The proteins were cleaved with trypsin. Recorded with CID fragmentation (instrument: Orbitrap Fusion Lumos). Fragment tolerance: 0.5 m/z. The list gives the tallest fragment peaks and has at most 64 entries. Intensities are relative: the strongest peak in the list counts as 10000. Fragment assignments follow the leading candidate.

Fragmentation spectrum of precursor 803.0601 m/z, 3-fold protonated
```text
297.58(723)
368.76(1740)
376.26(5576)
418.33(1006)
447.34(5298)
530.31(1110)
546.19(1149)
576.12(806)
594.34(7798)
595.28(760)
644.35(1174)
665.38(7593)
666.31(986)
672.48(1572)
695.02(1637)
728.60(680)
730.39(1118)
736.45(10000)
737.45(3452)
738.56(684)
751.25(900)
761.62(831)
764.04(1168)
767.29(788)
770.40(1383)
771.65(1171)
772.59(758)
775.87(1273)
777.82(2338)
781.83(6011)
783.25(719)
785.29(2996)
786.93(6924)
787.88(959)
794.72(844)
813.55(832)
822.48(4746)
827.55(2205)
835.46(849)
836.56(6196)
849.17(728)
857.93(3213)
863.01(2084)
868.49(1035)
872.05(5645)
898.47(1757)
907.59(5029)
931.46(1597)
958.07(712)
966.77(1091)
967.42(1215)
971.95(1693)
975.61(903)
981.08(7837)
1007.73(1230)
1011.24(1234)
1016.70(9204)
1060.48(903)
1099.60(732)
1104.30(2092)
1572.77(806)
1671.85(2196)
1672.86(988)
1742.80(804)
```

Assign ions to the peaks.
297.58: y3²⁺, 368.76: y5²⁺, 376.26: y1, 418.33: y6²⁺, 447.34: y2, 594.34: y3, 595.28: y3 13C, 644.35: y10²⁺ or a7, 665.38: y4, 666.31: y4 13C, 695.02: y11²⁺, 730.39: y12²⁺, 736.45: y5, 737.45: y5 13C, 751.25: b14²⁺, 770.40: y20³⁺, 777.82: b15-H2O²⁺, 783.25: b8-H2O, 786.93: b15²⁺, 827.55: b16-H2O²⁺, 835.46: y6, 836.56: b16²⁺, 863.01: b17-H2O²⁺, 868.49: y14²⁺, 872.05: b17²⁺, 898.47: b18-H2O²⁺, 907.59: b18²⁺, 971.95: b19-H2O²⁺, 975.61: y16²⁺, 981.08: b19²⁺, 1007.73: b20-H2O²⁺, 1011.24: y17²⁺, 1016.70: b20²⁺, 1104.30: y19²⁺, 1572.77: b15, 1671.85: b16, 1672.86: b16 13C, 1742.80: b17

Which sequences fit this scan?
{"VTGEADVEFATHEDAVAAM[Oxidation]AK[TMT6plex]": 0.99}

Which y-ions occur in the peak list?
y1, y2, y3, y4, y5, y6, y11, y12, y14, y16, y17, y19 and y20.

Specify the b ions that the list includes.
b14, b15, b16, b17, b18, b19 and b20.

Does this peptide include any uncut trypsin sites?
None were missed.

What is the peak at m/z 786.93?
What appears at m/z 786.93 is b15²⁺, namely the first 15 residues (VTGEADVEFATHEDA), charge 2+.